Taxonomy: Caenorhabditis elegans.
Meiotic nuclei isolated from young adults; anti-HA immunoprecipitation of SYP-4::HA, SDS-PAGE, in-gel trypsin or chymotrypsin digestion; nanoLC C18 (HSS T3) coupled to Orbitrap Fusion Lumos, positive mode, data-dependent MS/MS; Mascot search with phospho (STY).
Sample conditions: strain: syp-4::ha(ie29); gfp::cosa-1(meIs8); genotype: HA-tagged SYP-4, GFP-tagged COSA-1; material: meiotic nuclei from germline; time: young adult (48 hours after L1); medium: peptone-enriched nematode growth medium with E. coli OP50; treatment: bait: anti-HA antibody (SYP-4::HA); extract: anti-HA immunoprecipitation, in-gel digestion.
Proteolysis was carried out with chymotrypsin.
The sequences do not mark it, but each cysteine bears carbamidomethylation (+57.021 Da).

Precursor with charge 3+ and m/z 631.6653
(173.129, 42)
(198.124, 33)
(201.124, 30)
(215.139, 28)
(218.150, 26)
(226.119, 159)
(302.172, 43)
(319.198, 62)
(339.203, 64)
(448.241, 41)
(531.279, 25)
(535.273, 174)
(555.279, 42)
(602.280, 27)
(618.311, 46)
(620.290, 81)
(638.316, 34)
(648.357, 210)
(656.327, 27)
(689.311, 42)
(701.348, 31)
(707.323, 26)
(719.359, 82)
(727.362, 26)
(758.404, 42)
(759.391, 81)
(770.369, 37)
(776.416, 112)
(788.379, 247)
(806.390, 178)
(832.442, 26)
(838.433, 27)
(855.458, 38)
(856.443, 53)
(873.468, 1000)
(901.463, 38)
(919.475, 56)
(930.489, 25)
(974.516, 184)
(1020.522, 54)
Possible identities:
1. TSKSSEVSITPQISETAK | very strong
Mods: none | Molecular formula: C79H137N21O32 | Backbone bonds with an ion: 11 of 17 | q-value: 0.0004 | Organism: Caenorhabditis elegans | Neutral mass: 1891.974 Da | Specificity: one end was not made by the enzyme | Order taken from the database: T1-E6, A17-K18
Peaks accounted for: y2 at 218.150, y3 at 319.198, y4 at 448.241, y5 at 535.273, y6 at 648.357, y7 at 776.416, y8 at 873.468, y9 at 974.516, b6 at 620.290, b7 at 719.359, b8 at 806.390, b9 at 919.475, b10 at 1020.522, y2-17 at 201.124, y3-17 at 302.172, y7-18 at 758.404, y7-17 at 759.391, y8-18 at 855.458, y8-17 at 856.443, b6-18 at 602.280, b7-18 at 701.348, b8-18 at 788.379, b9-18 at 901.463, PQ-28 internal at 198.124, IT internal at 215.139, PQ internal at 226.119, PQI internal at 339.203, PQISE internal at 555.279, PQISET internal at 656.327